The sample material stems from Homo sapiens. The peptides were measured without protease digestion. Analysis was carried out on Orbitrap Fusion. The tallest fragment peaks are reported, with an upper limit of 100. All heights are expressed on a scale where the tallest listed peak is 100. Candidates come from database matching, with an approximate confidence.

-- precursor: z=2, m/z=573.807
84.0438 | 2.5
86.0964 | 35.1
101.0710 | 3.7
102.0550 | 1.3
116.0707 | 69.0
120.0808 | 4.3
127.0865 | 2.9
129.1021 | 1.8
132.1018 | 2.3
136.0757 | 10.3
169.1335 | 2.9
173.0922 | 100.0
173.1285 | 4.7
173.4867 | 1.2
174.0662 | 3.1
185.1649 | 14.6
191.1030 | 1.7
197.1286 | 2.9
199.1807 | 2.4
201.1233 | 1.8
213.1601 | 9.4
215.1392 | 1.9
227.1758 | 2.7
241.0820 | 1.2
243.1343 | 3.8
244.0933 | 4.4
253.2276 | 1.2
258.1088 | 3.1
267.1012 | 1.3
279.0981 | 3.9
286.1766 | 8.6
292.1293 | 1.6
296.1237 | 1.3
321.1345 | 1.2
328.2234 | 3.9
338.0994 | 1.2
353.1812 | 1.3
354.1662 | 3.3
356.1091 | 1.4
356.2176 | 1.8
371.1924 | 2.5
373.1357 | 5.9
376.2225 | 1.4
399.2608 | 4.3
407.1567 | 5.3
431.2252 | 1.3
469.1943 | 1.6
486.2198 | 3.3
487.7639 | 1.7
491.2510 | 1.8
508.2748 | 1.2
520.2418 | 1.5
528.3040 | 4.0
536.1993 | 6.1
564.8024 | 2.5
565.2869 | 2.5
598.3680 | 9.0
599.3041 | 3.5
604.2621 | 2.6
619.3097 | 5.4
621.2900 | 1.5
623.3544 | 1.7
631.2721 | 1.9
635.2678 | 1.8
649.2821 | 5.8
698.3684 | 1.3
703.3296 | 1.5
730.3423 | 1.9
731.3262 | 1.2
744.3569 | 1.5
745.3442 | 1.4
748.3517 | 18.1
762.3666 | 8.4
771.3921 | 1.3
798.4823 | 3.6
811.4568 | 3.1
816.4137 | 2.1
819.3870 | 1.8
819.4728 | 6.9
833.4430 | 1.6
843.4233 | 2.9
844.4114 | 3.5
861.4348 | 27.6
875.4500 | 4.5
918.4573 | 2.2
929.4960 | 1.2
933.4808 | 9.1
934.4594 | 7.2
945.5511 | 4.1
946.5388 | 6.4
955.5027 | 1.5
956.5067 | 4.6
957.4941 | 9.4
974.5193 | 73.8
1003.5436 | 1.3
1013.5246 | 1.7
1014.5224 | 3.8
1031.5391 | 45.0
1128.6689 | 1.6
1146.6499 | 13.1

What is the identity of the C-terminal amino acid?
P, that is, proline.

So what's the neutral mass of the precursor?
1145.599 Da = 2 × (m/z − 1.00728).

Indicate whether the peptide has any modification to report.
No modification to report.

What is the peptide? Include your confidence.
LVYDQELLGP (0.99)

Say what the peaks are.
116.0707: y1 | 173.0922: y2 | 286.1766: y3 | 399.2608: y4 | 528.3040: y5 | 771.3921: y7 | 934.4594: y8 | 213.1601: b2 | 376.2225: b3 | 491.2510: b4 | 619.3097: b5 | 748.3517: b6 | 861.4348: b7 | 974.5193: b8 | 1031.5391: b9 | 730.3423: b6-H2O | 731.3262: b6-NH3 | 843.4233: b7-H2O | 844.4114: b7-NH3 | 956.5067: b8-H2O | 957.4941: b8-NH3 | 1013.5246: b9-H2O | 1014.5224: b9-NH3 | 185.1649: a2 | 833.4430: a7 | 1003.5436: a9 | 564.8024: parent-H2O++ | 199.1807: internal LL-CO | 215.1392: internal EL-CO | 227.1758: internal LL | 243.1343: internal EL | 244.0933: internal DQ | 258.1088: internal QE | 279.0981: internal YD | 353.1812: internal QEL-H2O | 356.2176: internal ELL | 371.1924: internal QEL | 373.1357: internal DQE | 407.1567: internal YDQ | 486.2198: internal DQEL | 536.1993: internal YDQE | 84.0438: E-H2O immonium | 86.0964: L/I immonium | 101.0710: Q immonium | 102.0550: E immonium | 136.0757: Y immonium

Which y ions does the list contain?
y1, y2, y3, y4, y5, y7 and y8.

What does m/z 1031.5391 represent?
The ion at m/z 1031.5391 is b9, corresponding to the first 9 residues (LVYDQELLG), charge 1+.

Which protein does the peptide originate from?
MICOS complex subunit MIC13 (MICOS13, Q5XKP0), residues 24 to 33.